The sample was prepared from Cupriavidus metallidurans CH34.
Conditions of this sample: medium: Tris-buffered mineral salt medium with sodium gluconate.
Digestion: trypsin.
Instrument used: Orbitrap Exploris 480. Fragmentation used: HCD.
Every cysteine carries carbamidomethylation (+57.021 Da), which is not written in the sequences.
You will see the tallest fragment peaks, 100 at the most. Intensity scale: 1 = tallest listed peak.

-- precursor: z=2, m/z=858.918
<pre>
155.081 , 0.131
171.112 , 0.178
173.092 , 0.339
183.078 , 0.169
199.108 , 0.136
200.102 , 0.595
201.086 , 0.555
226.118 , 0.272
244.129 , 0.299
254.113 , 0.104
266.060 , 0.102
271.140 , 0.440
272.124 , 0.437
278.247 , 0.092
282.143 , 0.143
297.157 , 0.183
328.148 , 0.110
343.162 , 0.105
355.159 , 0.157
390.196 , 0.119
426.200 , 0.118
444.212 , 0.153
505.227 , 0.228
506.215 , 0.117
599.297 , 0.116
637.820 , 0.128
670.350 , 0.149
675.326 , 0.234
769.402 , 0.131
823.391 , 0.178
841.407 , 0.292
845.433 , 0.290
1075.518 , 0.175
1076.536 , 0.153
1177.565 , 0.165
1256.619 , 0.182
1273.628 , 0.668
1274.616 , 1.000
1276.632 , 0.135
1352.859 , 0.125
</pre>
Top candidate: AQ(+0.98)AATPTTEGLAVDENK
Match probability: 0.85
Also possible: another sequence or form (0.15)
Elemental formula: C71H117N19O30; Calculated mass: 1715.8214 Da; Protein match: Lysine--tRNA ligase (lysS, Q1LPK6); Protein's organism: Cupriavidus metallidurans; Measured neutral mass: 1715.821 Da
Fragment ions:
- 171.112: int(GL)
- 173.092: a(2)
- 183.078: b(2)-H2O
- 199.108: int(TP)
- 201.086: b(2)
- 244.129: a(3)
- 254.113: b(3)-H2O
- 272.124: b(3)
- 343.162: b(4)
- 390.196: y(3)
- 426.200: b(5)-H2O
- 444.212: b(5)
- 505.227: y(4)
- 675.326: y(6)
- 823.391: y(16)(2+)
- 845.433: y(8)
- 1075.518: y(10)
- 1256.619: y(12)-NH3
- 1273.628: y(12)